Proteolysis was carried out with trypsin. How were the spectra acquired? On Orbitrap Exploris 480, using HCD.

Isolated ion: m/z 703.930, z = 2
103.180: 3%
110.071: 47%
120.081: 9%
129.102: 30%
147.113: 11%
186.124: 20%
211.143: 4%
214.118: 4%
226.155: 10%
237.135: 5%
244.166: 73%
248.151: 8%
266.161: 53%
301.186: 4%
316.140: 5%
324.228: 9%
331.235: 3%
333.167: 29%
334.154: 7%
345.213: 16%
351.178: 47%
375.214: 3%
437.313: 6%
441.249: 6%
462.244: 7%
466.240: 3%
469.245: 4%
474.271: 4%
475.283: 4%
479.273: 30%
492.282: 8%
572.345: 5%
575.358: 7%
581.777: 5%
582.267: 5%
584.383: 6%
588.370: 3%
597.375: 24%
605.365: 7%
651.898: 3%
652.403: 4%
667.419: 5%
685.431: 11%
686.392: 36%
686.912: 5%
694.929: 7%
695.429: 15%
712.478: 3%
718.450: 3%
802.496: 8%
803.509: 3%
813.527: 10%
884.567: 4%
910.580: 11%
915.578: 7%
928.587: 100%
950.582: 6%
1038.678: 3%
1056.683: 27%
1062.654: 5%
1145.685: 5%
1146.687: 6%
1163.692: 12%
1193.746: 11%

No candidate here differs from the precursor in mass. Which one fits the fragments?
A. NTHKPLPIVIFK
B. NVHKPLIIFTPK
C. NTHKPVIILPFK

Choice B, NVHKPLIIFTPK. Looking at matched b and y ions, we get 1 for A, 17 for B and 1 for C.

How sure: secure
Annotated peaks: y1 147.113, y2 244.166, y3 345.213, y4 492.282, y5 605.365, y6 718.450, y8 928.587, y9 1056.683, y10 1193.746, y10++ 597.375, b2 214.118, b3 351.178, b4 479.273, b7 802.496, b8 915.578, b9 1062.654, b10 1163.692, y1-H2O 129.102, y2-H2O 226.155, y4-H2O 474.271, y7-H2O 813.527, y8-H2O 910.580, y9-H2O 1038.678, y10-H2O++ 588.370, b3-H2O 333.167, b3-NH3 334.154, b4-NH3 462.244, b10-H2O 1145.685, a2 186.124, precursor-H2O++ 694.929, int(PL) 211.143, int(VH) 237.135, int(HK) 266.161, int(PLI) 324.228, int(PLII) 437.313, int(PLIIF) 584.383, int(PLIIFT) 685.431, H immonium 110.071, F immonium 120.081, b10-H2O isotope 1146.687